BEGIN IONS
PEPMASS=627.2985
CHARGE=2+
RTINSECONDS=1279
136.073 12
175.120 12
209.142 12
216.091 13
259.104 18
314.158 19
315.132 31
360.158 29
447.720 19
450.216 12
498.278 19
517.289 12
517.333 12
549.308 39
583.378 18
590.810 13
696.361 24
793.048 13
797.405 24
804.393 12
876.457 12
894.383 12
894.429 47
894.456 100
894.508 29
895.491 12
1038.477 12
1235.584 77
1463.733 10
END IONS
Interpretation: SGNTPTFVGSMR, probability 0.99
PTMs: none
Mass error: -3.6 ppm
Intensity explained: 39%
Cleavages seen: 6 of 11
Ion assignments:
175.120 y1
259.104 b3
360.158 b4
447.720 y8 2+
450.216 y4
696.361 y6
797.405 y7
804.393 b8
876.457 y8-H2O
894.456 y8

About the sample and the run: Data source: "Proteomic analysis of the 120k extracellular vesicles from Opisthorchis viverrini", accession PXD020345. The sample was sourced from Opisthorchis viverrini. Cleaved with trypsin. Acquisition instrument: TripleTOF 6600.